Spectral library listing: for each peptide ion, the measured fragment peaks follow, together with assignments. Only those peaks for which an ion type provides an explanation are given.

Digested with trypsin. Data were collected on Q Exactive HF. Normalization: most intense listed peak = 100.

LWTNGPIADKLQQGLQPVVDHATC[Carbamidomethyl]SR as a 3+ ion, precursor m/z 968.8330
272.176 16 a2
273.119 3 int(TNG)
299.170 3 int(QGL)
300.170 23 b2
366.165 5 y6++
401.218 5 b3
422.180 3 y3
427.229 3 int(LQQG)
473.213 4 y8++
523.227 7 y4
571.273 30 y10++
594.264 10 y5
626.297 6 y11-H2O++
626.790 13 y11-NH3++
720.354 3 y13++
731.323 34 y6
765.391 3 b7-NH3
846.351 17 y7
945.418 16 y8
963.150 3 precursor-NH3+++
1026.513 5 y18++
1044.485 7 y9
1062.031 5 y19++
1123.526 3 y10-H2O
1124.515 4 y10-NH3
1141.539 100 y10
1158.595 2 y21-NH3++
1167.109 10 y21++
1187.103 2 y22-NH3++
1195.620 9 y22++
1209.663 3 b11
1244.126 3 y23-NH3++
1251.588 2 y11-H2O
1269.597 12 y11
1294.651 7 y24-NH3++
1303.158 16 y24++
1337.713 5 b12
1382.684 3 y12
1439.700 9 y13
1465.781 3 b13
1567.756 4 y14
1635.877 3 b15
1695.818 3 y15
1808.899 3 y16
Certainty: 99%

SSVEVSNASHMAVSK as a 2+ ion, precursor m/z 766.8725
110.072 61 imm. H
129.102 100 y1-H2O
130.085 7 y1-NH3
147.113 9 y1
234.144 30 y2
256.127 38 b3-H2O
274.139 6 b3
403.182 36 b4
672.342 6 y6
759.370 8 y7
1031.486 46 y10
1130.543 22 y11
1259.589 10 y12
Certainty: 99%

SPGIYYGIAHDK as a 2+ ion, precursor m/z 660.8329
110.072 31 imm. H
129.102 48 y1-H2O
130.086 7 y1-NH3
136.075 39 imm. Y
143.118 23 int(GI-CO)
147.112 28 y1
155.082 23 int(PG)
157.097 40 a2
157.133 7 int(IA-CO)
171.113 20 int(GI)
185.092 37 b2
185.128 13 int(IA)
209.104 7 int(AH)
224.103 13 b3-H2O
242.113 100 b3
242.150 5 int(GIA)
244.128 5 y2-H2O
253.093 11 int(HD)
262.140 18 y2
268.165 13 int(PGI)
327.202 53 a4
355.197 17 b4
399.197 31 y3
470.237 26 y4
617.310 21 y11++
640.342 34 y6
651.825 5 precursor-H2O++
652.325 5 precursor-NH3++
803.402 44 y7
966.465 84 y8
1079.555 10 y9
1136.563 29 y10
Certainty: 99%

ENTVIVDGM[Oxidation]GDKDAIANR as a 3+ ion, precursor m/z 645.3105
175.119 77 y1
226.082 42 b2-H2O
244.094 47 b2
327.129 74 b3-H2O
360.195 21 y3
426.198 52 b4-H2O
544.318 34 y5
550.275 55 y11-CH4SO++
582.276 80 y11++
607.789 57 y12-CH4SO++
639.785 65 y12++
640.288 66 y12++ M+1
657.325 100 y13-CH4SO++
659.350 44 y6
689.328 80 y13++
713.863 88 y14-CH4SO++
745.864 74 y14++
787.434 19 y7
959.494 43 y9
1099.549 17 y11-CH4SO
1278.584 17 y12
Certainty: 90%